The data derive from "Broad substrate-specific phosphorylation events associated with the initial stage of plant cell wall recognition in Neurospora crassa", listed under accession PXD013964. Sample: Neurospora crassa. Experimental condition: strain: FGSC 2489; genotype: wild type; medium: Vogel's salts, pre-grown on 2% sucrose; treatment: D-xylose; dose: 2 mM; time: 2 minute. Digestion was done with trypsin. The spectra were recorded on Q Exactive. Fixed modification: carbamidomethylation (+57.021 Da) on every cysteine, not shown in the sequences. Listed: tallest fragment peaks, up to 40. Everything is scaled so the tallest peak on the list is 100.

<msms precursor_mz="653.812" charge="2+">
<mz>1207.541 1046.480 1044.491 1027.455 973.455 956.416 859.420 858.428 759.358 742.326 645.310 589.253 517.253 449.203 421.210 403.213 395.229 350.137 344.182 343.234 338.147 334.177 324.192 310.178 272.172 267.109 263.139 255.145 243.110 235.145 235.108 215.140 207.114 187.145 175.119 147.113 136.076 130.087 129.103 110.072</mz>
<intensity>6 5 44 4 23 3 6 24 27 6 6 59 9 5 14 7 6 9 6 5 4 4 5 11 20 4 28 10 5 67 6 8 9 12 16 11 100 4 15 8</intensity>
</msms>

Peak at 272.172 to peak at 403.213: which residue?
The gap equals 131.041 and corresponds to methionine (M), which has a residue mass of 131.040.

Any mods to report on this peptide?
No, none.

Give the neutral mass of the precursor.
It is 1305.609 Da, since (m/z − 1.00728) × 2 gives that value.

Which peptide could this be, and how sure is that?
1. VYADVNQNMPR	firm

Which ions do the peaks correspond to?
{"Y immonium": 136.076, "a2": 235.145, "y9": 1044.491, "b2": 263.139, "y6": 759.358, "y7": 858.428, "y8": 973.455, "y2": 272.172, "y1": 175.119, "a4": 421.210, "y2-17": 255.145, "YAD internal": 350.137, "y4": 517.253, "YA-28 internal": 207.114, "y3": 403.213, "y5": 645.310, "y6-17": 742.326, "YA internal": 235.108, "NQ internal": 243.110, "b4": 449.203, "y9-17": 1027.455, "b3": 334.177}